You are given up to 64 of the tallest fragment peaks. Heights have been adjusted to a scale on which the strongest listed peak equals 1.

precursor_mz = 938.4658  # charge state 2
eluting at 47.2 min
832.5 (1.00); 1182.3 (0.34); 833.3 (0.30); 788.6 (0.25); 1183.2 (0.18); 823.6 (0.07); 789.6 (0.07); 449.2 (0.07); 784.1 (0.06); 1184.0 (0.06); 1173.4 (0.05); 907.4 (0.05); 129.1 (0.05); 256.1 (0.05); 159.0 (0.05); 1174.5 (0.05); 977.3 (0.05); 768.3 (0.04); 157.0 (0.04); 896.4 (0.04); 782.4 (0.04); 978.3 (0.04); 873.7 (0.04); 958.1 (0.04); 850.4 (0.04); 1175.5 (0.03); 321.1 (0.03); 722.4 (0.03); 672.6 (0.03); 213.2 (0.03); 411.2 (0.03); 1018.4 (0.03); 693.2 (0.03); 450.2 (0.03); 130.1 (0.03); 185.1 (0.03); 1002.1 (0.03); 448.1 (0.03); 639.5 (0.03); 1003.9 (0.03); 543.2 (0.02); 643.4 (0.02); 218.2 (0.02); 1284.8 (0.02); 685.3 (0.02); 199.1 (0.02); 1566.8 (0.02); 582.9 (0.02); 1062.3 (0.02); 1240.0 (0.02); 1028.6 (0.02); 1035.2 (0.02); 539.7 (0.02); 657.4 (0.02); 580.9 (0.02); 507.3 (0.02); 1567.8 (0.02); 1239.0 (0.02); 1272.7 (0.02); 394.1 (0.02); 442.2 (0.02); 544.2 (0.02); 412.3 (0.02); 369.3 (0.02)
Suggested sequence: VLPPNTTQEQVYNACAK (prob. 90%)
Modified residues: none | Intensity explained: 34% | Backbone bonds with an ion: 6 of 16 | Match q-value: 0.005
Assignments:
- 129.1: y1-H2O
- 185.1: a2
- 213.2: b2
- 218.2: y2
- 321.1: y3
- 768.3: y7
- 784.1: y14++
- 832.5: y15++
- 896.4: y8
- 1566.8: y14
- 1567.8: y14 13C

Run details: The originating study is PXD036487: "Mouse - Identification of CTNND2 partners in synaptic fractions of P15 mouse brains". The origin of the sample is Mus musculus. Sample details: strain: Swiss; material: brain synaptic membrane fraction; time: postnatal day 15. Protease: trypsin. Instrument and fragmentation method: Orbitrap Fusion, HCD. The fragment scans are low resolution (about ±0.5 m/z).